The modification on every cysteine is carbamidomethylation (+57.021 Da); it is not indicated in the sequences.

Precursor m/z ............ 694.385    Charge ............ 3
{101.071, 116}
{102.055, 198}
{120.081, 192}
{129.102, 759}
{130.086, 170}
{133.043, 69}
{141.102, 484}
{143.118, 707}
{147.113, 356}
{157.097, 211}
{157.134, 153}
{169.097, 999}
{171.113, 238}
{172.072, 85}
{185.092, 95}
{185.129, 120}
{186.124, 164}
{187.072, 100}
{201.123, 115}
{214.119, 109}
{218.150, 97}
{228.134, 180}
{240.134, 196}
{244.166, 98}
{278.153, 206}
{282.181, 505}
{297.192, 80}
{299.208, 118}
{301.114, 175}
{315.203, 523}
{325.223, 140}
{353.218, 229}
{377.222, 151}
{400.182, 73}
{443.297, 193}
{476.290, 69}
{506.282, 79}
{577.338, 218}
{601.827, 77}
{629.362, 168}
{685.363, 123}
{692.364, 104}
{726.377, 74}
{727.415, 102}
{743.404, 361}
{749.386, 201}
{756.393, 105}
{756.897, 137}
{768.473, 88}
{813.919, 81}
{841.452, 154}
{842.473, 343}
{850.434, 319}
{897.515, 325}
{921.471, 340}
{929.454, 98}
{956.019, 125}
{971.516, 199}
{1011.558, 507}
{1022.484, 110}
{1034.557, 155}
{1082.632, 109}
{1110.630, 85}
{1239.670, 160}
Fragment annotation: 147.11 y1 +K, 218.15 y2 +A, 315.20 y3 +P, 443.30 y4 +K, 629.36 y6 +GE, 743.40 y7 +N, 842.47 y8 +V, 971.52 y9 +E, 956.02 y18(2+), 171.11 b2 +GL, 228.13 b3 +G, 768.47 b8, 897.52 b9 +E, 1011.56 b10 +N, 506.28 b10(2+), 1110.63 b11 +V, 1239.67 b12 +E, 129.10 y1-H2O, 130.09 y1-NH3, 201.12 y2-NH3, 297.19 y3-H2O, 726.38 y7-NH3, 143.12 a2, 1082.63 a11, 301.11 internal-NGE, 400.18 internal-EVNG, 102.06 immonium E
Ranking:
#1 GLGVARTLENVEVNGEKPAK | near certain, 99%
Mods: none
Formula: C89H153N27O30
Explained intensity: 48%
Cleavages seen: 13 of 19
Protein match: Peptidyl-prolyl cis-trans isomerase D (Ppid, Q9CR16)
Observed mass: 2080.133 Da
Order not shown by the fragments: G1-L2, V4-L8, G15-E16

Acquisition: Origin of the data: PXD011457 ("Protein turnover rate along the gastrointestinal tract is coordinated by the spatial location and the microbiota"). Sample organism: Mus musculus. The sample: fraction: SAX fraction pH 11. Proteolytic enzyme: trypsin. Fragmentation was done with HCD.